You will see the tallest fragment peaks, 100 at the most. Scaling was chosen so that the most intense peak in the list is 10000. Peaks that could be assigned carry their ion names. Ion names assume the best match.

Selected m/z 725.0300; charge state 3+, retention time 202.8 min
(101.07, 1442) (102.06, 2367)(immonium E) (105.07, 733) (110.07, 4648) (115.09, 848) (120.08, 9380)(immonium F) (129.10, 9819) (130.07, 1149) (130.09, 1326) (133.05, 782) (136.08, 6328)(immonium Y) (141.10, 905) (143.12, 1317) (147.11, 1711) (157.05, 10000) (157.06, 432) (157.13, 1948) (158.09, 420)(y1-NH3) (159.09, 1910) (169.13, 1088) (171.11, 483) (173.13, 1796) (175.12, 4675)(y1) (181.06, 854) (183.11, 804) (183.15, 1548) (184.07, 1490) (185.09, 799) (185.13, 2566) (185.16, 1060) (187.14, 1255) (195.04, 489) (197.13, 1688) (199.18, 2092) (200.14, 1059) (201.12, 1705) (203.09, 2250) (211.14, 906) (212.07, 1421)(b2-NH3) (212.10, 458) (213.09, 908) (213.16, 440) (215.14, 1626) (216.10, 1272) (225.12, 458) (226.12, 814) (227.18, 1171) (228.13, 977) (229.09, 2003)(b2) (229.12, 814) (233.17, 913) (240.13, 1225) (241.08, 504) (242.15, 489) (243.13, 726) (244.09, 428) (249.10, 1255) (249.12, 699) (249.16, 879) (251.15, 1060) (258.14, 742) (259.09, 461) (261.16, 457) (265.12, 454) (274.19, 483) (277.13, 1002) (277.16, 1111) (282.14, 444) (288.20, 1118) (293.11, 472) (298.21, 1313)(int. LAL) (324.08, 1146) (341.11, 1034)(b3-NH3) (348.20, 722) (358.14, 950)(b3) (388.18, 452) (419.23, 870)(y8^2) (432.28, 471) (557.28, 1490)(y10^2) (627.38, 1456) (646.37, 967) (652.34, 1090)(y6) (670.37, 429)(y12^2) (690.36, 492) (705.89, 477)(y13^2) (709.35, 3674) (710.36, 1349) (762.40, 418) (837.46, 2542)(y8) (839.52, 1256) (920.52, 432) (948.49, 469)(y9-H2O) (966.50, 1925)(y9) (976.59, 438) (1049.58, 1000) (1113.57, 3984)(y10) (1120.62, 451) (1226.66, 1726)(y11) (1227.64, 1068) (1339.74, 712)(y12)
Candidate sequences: {"NNEEYLALIFEKGGSYLGR": "90%"}
Formula: C98H149N25O31
Monoisotopic mass: 2172.0851 Da
Mass error: -7.8 ppm
Matched intensity: 31%
Backbone bonds with an ion: 10 of 18
Source protein: Sulfhydryl oxidase 1 (QSOX1, O00391)
Position in protein: 183-201
Species: Homo sapiens
Neutral mass: 2172.068 Da
Order not fixed by the main ion series: E4-L6, K12-G13, G14-G18

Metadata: The analysed material came from Homo sapiens. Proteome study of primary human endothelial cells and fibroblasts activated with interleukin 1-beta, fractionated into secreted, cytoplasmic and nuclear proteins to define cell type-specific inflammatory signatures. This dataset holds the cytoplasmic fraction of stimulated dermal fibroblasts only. Recorded for this sample: material: primary fibroblasts; treatment: interleukin 1-beta; extract: cytoplasmic fraction; method: Q Exactive, data-dependent, label-free. Digestion: trypsin. MS2 fragmentation method: HCD.